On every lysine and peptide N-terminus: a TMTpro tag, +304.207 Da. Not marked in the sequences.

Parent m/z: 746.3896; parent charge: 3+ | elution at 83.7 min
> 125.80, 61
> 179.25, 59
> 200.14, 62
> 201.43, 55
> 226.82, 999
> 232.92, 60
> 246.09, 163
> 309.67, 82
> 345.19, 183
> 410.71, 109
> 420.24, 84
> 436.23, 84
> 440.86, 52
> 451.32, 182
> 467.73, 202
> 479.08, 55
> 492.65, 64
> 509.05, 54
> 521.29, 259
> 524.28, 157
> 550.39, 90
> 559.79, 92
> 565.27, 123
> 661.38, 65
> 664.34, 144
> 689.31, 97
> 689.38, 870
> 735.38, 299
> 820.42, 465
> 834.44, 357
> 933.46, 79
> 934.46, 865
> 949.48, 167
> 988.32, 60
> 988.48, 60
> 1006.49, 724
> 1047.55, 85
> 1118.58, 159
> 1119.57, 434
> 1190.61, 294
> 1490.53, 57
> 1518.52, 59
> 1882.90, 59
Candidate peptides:
#1 DTPAMNIAIGDVAVENFR - very strong, 99%
Chemical formula: C91[13C]7H158N24[15N]2O31S | Precursor mass error: -0.6 ppm | Matched intensity: 65% | Backbone bonds with an ion: 14 of 17 | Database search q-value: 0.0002 | Source protein: Putative lipoprotein (Bd0296, Q6MR05) | Protein positions: 671-688 | Measured neutral mass: 2236.147 Da | Order taken from the database: P3-A4, N16-R18
What each peak is:
436.23: y3
565.27: y4
664.34: y5
735.38: y6
834.44: y7
949.48: y8
1006.49: y9
1119.57: y10
1190.61: y11
420.24: b1
521.29: b2
689.38: b4
820.42: b5
934.46: b6
1047.55: b7
1118.58: b8
988.48: y9-H2O
661.38: a4
246.09: internal-MN

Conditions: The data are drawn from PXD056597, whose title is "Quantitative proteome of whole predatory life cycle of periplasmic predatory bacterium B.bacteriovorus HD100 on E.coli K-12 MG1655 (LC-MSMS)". Sampled organism(s): Bdellovibrio bacteriovorus HD100. Sample details: strain: HD100 and K-12 MG1655; material: cell pellet; genotype: wild type; medium: Ca/HEPES buffer. Proteins were cut into peptides with trypsin. The data come from Orbitrap Fusion Lumos.